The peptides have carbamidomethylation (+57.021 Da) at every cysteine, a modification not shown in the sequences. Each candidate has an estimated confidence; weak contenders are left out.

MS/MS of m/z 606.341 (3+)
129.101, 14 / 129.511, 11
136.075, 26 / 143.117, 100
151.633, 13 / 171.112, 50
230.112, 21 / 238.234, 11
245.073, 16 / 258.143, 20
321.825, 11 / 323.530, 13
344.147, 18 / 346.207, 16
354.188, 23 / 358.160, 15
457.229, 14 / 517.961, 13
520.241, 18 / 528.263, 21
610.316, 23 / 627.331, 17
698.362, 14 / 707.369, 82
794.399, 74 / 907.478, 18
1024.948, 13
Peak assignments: y1-H2O at 129.101, imm. Y at 136.075, a2 at 143.117, b2 at 171.112, int. DE at 245.073, y2-NH3 at 258.143, y3 at 346.207, y6^2 at 354.188, int. DEL at 358.160, int. VDEL at 457.229, y5 at 610.316, b6 at 627.331, y6 at 707.369, y7 at 794.399, y8 at 907.478
Best candidate: AVVDELVALLSPTYAQK (confidence 90%)
PTMs: none
Molecular formula: C83H137N19O26
Calculated monoisotopic mass: 1815.9982 Da
Intensity explained: 74%
Cleavages seen: 7 of 16
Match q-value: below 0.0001
From protein: signal-recognition-particle GTPase (PHATR_13417, B5Y444)
Residues: 89-105
Observed mass: 1816.001 Da
Residues whose order the peaks leave open: A1-V2, V3-L6, V7-L9, T13-Y14, A15-K17

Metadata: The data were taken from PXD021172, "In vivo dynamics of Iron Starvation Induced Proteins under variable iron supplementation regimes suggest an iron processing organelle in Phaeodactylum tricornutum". The sample under study is from Phaeodactylum tricornutum. Experimental condition: material: cells. Cleavage enzyme: trypsin. The instrument was Q Exactive Plus.